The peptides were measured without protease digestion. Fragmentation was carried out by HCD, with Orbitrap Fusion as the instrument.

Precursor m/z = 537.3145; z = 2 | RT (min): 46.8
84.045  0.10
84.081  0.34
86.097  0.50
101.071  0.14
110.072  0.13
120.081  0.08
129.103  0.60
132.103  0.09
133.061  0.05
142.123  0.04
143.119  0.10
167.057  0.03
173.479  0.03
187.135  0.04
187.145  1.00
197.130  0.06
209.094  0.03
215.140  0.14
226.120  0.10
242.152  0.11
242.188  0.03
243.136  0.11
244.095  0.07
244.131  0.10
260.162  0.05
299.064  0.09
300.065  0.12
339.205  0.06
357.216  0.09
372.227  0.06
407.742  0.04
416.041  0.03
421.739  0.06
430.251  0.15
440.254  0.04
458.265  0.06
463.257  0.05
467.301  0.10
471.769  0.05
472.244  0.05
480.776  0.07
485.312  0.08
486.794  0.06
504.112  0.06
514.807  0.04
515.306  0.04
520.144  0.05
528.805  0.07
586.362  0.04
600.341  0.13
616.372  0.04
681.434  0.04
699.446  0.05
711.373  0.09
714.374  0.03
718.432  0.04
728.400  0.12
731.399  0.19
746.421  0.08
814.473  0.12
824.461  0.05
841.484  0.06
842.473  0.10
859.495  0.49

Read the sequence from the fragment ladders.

The neutral mass is 1072.614 Da for the 2+ precursor at m/z 537.3145.

The y series is read from the C-terminus and starts from water plus a proton (19.018):
y1 132.103: +113.085 = L/I
y2 260.162: +128.059 = Q
y(n) 616.372: +356.210 = an unread stretch
y(n) 731.399: +115.027 = D
y(n) 859.495: +128.096 = K
The last y ion falls 214.13 short of MH+, which corresponds to tentatively L/I + T, order unknown

Here is the b series, read from the N-terminus and starting from a proton (1.007):
b2 215.140: +214.133 = tentatively L/I + T, order unknown
b4 458.265: +243.125 = tentatively D + K, or R + S, order unknown
b5 586.362: +128.097 = K
b6 699.446: +113.084 = L/I
b7 814.473: +115.027 = D
How far from the last b ion to MH+ minus water? 241.14 = tentatively L/I + Q, order unknown

So far the sequence reads <gap 214.133>KDKLDQL, with masses in place of the unread parts. L = Leu or Ile.

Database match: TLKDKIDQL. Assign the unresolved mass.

Gap 214.133 -> TL (214.132)
The peptide's calculated mass is 1072.613 Da.

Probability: 0.99
Marked peaks: 84.045 imm. Q-NH3, 84.081 imm. K-NH3, 86.097 imm. L/I, 101.071 imm. Q, 132.103 y1, 187.145 a2, 197.130 b2-H2O, 215.140 b2, 242.152 y2-H2O, 242.188 int LK, 243.136 y2-NH3, 244.095 int DQ, 244.131 int KD, 260.162 y2, 357.216 int LKD, 372.227 int KDK, 407.742 b7++, 421.739 y7-NH3++, 430.251 y7++, 440.254 b4-H2O, 458.265 b4, 463.257 b8-NH3++, 471.769 b8++, 472.244 int DKID, 485.312 int LKDK, 486.794 y8++, 528.805 p-NH3++, 586.362 b5, 616.372 y5, 681.434 b6-H2O, 699.446 b6, 714.374 y6-NH3, 731.399 y6, 814.473 b7, 841.484 y7-H2O, 842.473 y7-NH3, 859.495 y7